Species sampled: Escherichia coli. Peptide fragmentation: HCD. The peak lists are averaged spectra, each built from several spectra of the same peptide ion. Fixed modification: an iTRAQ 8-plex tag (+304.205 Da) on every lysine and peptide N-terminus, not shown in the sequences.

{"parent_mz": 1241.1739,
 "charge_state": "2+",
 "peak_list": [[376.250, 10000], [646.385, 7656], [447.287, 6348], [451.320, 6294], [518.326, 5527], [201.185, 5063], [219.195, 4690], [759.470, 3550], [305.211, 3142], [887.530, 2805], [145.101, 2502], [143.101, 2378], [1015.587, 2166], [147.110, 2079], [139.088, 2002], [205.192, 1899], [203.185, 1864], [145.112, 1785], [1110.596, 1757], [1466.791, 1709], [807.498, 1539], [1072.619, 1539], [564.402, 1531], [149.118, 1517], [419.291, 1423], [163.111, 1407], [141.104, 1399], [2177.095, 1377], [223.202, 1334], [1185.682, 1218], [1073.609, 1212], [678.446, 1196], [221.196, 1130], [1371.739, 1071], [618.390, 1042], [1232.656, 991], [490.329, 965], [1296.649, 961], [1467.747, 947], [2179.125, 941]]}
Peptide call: AAAQLQQGLADTSDENLK - 0.99
Mods: only the fixed ones
Molecular formula: C91[13C]14H177N29[15N]2O37
Backbone bonds with an ion: 14 of 17
From protein: Ancillary SecYEG translocon subunit (yfgM, P76576)
Stretches of unproven order: A10-D11, T12-D14
Annotation:
  376.250 b1
  646.385 b4
  447.287 b2
  451.320 y1
  518.326 b3
  759.470 b5
  305.211 cleaved tag
  887.530 b6
  1015.587 b7
  1110.596 y7
  1466.791 y11
  807.498 y4
  1072.619 b8
  564.402 y2
  419.291 a2
  1185.682 b9
  1073.609 b8+i
  678.446 y3
  1371.739 b11
  618.390 a4
  1232.656 p-NH3^2
  490.329 a3
  1296.649 y9